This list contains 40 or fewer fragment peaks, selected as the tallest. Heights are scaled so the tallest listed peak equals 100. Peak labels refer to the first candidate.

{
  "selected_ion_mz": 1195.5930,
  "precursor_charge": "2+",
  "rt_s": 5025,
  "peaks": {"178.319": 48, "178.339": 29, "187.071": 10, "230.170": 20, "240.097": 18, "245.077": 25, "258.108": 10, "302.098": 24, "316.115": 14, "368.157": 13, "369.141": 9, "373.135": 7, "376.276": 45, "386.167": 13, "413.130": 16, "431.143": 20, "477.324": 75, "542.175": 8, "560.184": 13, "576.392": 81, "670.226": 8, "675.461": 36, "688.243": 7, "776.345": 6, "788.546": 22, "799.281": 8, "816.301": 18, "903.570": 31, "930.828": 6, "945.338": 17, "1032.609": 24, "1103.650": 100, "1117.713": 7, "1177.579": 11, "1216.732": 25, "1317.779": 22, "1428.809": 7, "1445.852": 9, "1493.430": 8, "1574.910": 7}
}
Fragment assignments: 187.071 (b2), 230.170 (intact tag), 240.097 (int(EQ-H2O)), 245.077 (int(ED)), 258.108 (int(EQ)), 302.098 (int(GED)), 316.115 (b3), 368.157 (int(EQQ-H2O)), 373.135 (int(DEQ)), 376.276 (y1), 386.167 (int(EQQ)), 413.130 (b4-H2O), 431.143 (b4), 477.324 (y2), 542.175 (b5-H2O), 560.184 (b5), 576.392 (y3), 670.226 (b6-H2O), 675.461 (y4), 688.243 (b6), 788.546 (y5), 799.281 (b7-NH3), 816.301 (b7), 903.570 (y6), 945.338 (b8), 1032.609 (y7), 1103.650 (y8), 1216.732 (y9), 1317.779 (y10), 1428.809 (y11-NH3), 1445.852 (y11)
Peptide call: [Acetyl]-SGEDEQQEQTIAEDLVVTK[TMT6plex]
Estimated confidence: very high
Competing matches: none
Modifications: acetylation on the N-terminus and a TMT 6/10/11-plex tag on K19; Monoisotopic mass: 2389.1699 Da; Error: +0.6 ppm; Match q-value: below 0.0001; Precursor neutral mass: 2389.171 Da

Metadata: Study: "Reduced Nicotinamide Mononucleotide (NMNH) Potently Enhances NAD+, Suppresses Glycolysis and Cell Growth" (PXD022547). Biological source: Homo sapiens. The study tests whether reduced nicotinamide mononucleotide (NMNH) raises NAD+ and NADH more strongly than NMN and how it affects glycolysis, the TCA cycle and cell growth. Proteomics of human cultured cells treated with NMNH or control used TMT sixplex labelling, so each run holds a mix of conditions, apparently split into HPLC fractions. The sample: material: cultured cells. Peptides were produced with trypsin as the protease. Precursors were fragmented using HCD; instrument: Orbitrap Fusion Lumos.